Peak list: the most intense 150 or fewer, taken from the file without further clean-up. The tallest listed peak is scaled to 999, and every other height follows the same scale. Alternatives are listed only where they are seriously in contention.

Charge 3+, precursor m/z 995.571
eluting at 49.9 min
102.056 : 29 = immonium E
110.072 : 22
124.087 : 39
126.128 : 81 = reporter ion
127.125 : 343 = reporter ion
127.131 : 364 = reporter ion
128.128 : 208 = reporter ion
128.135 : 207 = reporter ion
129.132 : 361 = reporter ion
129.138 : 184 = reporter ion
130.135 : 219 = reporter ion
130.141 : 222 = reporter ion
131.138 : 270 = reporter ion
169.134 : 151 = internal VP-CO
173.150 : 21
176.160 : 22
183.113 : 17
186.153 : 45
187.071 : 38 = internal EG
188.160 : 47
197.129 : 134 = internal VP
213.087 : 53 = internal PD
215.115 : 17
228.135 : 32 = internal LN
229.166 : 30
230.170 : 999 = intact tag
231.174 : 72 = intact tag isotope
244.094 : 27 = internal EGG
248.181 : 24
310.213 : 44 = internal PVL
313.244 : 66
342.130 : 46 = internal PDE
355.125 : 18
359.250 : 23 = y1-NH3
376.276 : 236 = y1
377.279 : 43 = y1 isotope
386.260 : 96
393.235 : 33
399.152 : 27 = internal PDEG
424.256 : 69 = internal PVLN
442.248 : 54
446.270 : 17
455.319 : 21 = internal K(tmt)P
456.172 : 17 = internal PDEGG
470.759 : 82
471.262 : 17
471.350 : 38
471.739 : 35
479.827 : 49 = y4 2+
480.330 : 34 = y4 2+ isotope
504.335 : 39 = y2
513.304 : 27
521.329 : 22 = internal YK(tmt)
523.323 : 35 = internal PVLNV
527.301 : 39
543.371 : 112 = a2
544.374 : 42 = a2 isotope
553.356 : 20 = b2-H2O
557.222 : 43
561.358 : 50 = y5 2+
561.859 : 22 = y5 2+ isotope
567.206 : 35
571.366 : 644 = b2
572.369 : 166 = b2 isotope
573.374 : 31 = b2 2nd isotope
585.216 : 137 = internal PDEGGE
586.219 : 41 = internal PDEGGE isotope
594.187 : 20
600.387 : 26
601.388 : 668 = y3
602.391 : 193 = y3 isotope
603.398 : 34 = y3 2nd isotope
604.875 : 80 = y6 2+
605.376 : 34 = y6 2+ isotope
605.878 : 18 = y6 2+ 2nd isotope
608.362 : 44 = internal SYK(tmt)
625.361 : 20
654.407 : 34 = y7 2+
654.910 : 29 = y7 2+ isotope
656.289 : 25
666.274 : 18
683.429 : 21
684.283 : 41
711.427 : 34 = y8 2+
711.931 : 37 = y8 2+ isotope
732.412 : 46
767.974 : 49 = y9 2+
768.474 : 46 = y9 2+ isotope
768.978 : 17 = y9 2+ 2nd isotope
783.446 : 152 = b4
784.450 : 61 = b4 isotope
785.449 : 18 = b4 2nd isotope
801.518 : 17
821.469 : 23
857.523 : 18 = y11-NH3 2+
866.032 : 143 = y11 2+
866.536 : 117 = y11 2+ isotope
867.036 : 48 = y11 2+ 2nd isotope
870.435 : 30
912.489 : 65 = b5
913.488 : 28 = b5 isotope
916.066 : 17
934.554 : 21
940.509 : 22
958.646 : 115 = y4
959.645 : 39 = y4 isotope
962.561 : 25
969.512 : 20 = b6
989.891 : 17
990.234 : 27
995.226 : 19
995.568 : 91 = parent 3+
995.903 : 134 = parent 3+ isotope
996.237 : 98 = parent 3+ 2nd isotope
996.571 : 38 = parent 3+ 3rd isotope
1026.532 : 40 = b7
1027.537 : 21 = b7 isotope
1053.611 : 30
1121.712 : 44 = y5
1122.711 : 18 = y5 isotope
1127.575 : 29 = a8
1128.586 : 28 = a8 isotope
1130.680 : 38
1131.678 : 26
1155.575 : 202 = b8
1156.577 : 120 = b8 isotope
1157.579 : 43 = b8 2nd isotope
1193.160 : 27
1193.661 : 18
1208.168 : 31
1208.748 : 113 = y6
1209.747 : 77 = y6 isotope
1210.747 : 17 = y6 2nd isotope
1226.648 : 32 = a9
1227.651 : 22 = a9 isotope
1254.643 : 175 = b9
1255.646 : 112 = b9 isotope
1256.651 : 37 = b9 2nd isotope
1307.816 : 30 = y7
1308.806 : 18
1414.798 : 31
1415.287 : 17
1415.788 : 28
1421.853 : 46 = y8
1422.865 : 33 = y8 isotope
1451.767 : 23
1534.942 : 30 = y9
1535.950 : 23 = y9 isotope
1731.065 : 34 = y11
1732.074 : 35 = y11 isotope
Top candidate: (tmt)-LK(succ)PDEGGEVPVLNVSYK(tmt)PQK(tmt)
Confidence in the match: 90%
Next best: none in contention
Formula: C127[13C]12H225N28[15N]3O40 | Source protein: ATP-binding cassette sub-family E member 1 (Abce1, P61222) | Location: 396-415 | Organism: Mus musculus | Observed mass: 2983.691 Da

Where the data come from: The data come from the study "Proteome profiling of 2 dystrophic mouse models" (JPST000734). Sampled organism(s): Mus musculus. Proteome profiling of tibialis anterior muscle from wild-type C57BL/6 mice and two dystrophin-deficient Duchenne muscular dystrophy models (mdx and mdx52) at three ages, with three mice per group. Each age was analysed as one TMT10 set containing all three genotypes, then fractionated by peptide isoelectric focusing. Recorded for this sample: strain: C57BL/6 background; material: tibialis anterior muscle; health: mixed: healthy and Duchenne muscular dystrophy models; multiplexed genotypes: wild type, mdx, mdx52 (3 mice each); fraction: IEF fraction 47. Protease used: trypsin. Mass spectrometer: Q Exactive. Fragmentation method: HCD.